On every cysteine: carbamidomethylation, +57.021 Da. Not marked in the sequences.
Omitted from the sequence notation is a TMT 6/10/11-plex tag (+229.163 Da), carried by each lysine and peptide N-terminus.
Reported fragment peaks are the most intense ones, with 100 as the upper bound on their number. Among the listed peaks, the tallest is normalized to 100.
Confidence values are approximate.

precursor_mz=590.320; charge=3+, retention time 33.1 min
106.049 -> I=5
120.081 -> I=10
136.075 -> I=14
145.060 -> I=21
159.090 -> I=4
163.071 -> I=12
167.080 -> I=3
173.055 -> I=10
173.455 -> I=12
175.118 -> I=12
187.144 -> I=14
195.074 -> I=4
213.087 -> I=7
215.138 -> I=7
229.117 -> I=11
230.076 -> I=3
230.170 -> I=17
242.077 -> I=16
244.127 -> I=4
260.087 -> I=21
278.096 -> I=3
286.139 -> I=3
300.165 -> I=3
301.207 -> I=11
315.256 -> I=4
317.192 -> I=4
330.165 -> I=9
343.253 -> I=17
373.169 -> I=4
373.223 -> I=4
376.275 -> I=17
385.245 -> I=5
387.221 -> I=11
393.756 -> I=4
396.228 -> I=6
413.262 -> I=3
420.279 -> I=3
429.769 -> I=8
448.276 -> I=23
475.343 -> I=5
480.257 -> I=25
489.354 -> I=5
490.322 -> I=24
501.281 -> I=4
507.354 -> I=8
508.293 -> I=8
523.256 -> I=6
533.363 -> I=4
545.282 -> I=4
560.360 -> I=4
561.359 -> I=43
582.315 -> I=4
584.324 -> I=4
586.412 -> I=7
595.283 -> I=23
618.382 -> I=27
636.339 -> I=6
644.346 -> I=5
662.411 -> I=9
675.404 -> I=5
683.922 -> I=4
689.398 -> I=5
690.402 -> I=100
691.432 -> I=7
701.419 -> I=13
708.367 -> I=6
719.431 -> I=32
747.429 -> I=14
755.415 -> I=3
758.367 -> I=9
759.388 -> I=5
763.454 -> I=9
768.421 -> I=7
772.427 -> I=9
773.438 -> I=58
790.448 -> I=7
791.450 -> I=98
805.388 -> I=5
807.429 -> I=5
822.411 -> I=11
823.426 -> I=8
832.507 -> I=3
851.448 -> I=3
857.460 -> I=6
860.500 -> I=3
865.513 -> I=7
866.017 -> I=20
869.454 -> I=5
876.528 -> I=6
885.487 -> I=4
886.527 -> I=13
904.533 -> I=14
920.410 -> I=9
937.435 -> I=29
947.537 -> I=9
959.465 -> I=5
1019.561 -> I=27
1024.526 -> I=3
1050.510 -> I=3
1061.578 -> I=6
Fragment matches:
mz,ion
175.12,y_1 +R
317.19,y_3 +AA
480.26,y_4 +Y
595.28,y_5 +D
708.37,y_6 +L
822.41,y_7 +N
937.44,y_8 +D
1050.51,y_9 +I
343.25,b_1 +L
490.32,b_2 +F
618.38,b_3 +Q
719.43,b_4 +T
832.51,b_5 +I
947.54,b_6 +D
1061.58,b_7 +N
300.17,y_3-NH3
805.39,y_7-NH3
920.41,y_8-NH3
701.42,b_4-H2O
315.26,a_1
691.43,a_4
330.17,int(TID)
120.08,imm. F
136.08,imm. Y
230.17,cleaved tag
Assignment: LFQTIDNLDYAAR, firm
PTMs: only the fixed ones
Molecular formula: C77[13C]4H126N19[15N]O24
Share of listed intensity explained: 28%
Backbone bonds with an ion: 11 of 12
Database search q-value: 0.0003
Neutral mass: 1767.938 Da
Residues the ladder does not order: none

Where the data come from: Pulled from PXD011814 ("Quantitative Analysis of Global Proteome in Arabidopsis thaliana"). The sample under study is from Arabidopsis thaliana. Recorded for this sample: material: seedling. Peptides were produced with trypsin as the protease. MS/MS on Q Exactive, fragmentation by HCD.